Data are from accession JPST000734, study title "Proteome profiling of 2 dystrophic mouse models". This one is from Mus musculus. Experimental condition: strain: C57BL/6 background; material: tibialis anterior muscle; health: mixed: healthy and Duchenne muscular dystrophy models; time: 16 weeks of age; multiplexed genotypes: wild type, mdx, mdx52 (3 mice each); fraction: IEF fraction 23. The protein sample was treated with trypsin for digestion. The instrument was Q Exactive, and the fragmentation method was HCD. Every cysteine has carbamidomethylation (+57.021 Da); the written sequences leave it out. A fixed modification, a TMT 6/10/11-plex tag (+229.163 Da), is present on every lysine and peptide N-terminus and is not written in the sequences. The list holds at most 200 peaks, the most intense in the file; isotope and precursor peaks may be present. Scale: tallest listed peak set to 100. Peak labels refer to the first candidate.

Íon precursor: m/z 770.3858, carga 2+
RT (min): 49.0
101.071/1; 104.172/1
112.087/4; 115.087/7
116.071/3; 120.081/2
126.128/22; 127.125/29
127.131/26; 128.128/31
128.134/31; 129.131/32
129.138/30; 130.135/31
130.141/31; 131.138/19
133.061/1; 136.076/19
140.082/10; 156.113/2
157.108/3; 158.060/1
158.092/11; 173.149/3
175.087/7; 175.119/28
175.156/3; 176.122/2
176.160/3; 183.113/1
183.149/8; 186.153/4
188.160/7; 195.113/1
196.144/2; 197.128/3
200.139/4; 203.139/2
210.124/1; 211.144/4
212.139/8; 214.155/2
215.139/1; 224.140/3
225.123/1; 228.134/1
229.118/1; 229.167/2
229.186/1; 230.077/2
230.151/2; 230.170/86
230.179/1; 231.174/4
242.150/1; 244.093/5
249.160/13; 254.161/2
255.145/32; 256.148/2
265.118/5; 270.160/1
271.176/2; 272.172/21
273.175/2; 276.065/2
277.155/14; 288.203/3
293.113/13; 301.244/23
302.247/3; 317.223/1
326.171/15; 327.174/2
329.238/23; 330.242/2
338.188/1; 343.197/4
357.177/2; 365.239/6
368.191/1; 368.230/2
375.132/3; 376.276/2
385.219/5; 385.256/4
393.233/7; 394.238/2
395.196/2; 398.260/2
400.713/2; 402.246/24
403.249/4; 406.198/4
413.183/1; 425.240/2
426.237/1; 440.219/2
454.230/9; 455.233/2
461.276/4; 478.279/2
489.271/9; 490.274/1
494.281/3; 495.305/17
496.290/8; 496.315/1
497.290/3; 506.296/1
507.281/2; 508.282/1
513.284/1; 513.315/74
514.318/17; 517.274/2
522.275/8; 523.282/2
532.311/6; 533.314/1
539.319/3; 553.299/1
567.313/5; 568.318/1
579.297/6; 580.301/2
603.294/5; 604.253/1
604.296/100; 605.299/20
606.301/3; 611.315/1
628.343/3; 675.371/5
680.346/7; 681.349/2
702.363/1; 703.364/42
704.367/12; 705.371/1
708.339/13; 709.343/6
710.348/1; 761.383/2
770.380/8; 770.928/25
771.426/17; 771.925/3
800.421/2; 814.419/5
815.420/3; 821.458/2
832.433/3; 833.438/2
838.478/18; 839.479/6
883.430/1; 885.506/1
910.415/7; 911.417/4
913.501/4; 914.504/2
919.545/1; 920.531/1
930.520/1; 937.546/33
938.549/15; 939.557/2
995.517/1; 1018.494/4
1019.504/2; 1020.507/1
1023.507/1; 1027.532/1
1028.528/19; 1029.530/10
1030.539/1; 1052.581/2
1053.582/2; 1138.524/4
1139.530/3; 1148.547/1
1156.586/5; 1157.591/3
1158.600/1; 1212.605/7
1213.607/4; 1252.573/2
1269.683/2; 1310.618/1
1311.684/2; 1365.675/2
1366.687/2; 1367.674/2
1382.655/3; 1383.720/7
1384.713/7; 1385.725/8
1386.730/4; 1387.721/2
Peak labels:
  175.119 y1
  288.203 y2
  402.246 y3
  517.274 y4
  832.433 y6
  1018.494 y8
  393.233 b1
  522.275 b2
  579.297 b3
  708.339 b4
  910.415 b5
  1023.507 b6
  1138.524 b7
  1252.573 b8
  157.108 y1-H2O
  158.092 y1-NH3
  271.176 y2-NH3
  385.219 y3-NH3
  814.419 y6-H2O
  365.239 a1
  494.281 a2
  680.346 a4
  761.383 precursor-H2O++
  770.380 precursor++
  112.087 imm(R-NH3)
  136.076 imm(Y)
  230.170 intact tag
  126.128 reporter
  127.125 reporter
  127.131 reporter
  128.128 reporter
  128.134 reporter
  129.131 reporter
  129.138 reporter
  130.135 reporter
  130.141 reporter
  131.138 reporter
  176.122 y1 M+1
  231.174 intact tag M+1
  394.238 b1 M+1
  403.249 y3 M+1
  523.282 b2 M+1
  580.301 b3 M+1
  681.349 a4 M+1
  709.343 b4 M+1
  710.348 b4 M+2
  815.420 y6-H2O M+1
  833.438 y6 M+1
  911.417 b5 M+1
  1019.504 y8 M+1
  1020.507 y8 M+2
  1139.530 b7 M+1
Leading candidate: YEGEW[+15.9949]LDNLR
ID confidence: 0.90
PTMs: oxidation on W5
Molecular formula: C66[13C]4H103N16[15N]O22
Calculated mass: 1538.7568 Da
Intensity explained: 39%
Backbone bonds with an ion: 9 of 9
Order not shown by the fragments: none